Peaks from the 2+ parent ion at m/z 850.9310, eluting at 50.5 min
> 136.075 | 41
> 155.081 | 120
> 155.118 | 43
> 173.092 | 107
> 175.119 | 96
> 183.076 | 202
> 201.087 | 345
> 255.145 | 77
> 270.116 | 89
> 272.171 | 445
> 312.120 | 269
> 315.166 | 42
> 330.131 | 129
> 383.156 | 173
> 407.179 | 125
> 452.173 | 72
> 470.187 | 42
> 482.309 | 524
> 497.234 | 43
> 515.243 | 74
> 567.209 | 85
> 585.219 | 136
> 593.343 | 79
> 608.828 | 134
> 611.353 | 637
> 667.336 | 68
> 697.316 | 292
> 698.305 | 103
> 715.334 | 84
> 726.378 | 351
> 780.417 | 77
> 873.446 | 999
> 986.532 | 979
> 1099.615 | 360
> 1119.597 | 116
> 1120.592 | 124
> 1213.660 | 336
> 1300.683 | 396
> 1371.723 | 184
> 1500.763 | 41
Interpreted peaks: 173.092 [a2+], 175.119 [y1+], 183.076 [b2-H2O+], 201.087 [b2+], 255.145 [y2-NH3+], 272.171 [y2+], 312.120 [b3-H2O+], 315.166 [SNL internal], 330.131 [b3+], 383.156 [b4-H2O+], 470.187 [b5-H2O+], 482.309 [y4+], 585.219 [b6-NH3+], 593.343 [y5-H2O+], 611.353 [y5+], 697.316 [b7-H2O+], 698.305 [b7-NH3+], 715.334 [b7+], 726.378 [y6+], 873.446 [y7+], 986.532 [y8+], 1099.615 [y9+], 1213.660 [y10+], 1300.683 [y11+], 1371.723 [y12+], 1500.763 [y13+]
Top candidate: EAEASNLLFDEPIPR (prob. 99%)
Chemical formula: C75H117N19O26
Monoisotopic mass: 1699.8417 Da
Share of listed intensity explained: 86%
Backbone bonds with an ion: 12 of 14
Species: Homo sapiens
Measured neutral mass: 1699.847 Da

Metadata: Sample source (organism): Homo sapiens. Fragmentation mode: HCD.